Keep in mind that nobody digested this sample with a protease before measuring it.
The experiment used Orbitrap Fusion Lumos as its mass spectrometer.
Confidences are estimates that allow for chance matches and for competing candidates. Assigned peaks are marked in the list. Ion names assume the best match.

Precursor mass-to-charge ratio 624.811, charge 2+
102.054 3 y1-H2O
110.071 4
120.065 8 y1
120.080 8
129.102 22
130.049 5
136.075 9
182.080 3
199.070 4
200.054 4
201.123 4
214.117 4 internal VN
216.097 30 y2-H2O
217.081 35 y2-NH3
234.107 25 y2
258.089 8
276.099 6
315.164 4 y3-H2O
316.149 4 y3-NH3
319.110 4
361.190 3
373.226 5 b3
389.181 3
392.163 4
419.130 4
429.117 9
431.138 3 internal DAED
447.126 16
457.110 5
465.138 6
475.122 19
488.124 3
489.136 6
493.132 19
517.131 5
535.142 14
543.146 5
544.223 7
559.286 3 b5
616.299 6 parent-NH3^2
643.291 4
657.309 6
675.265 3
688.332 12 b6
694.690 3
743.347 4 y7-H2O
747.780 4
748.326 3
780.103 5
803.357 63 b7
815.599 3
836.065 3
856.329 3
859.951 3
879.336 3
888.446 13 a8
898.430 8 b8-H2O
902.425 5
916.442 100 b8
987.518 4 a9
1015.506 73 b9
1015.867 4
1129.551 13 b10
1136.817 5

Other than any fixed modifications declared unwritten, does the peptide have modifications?
None to report.

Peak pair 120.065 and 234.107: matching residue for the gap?
The observed gap, 114.042, agrees with the residue mass of asparagine (N), 114.043.

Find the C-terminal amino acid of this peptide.
T = threonine.

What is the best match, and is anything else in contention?
KMLDAEDIVNT
Confidence: 99%
Runners-up: n/a

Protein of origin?
Alpha-actinin-2 (ACTN2, P35609, Homo sapiens), residues 227 to 237; the same sequence is also encoded elsewhere (other genes: 2).

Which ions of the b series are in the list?
b3, b5, b6, b7, b8, b9 and b10.

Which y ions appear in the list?
y1 and y2.

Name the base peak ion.
Assignment for m/z 916.442: b8, i.e. the first 8 residues (KMLDAEDI), charge 1+.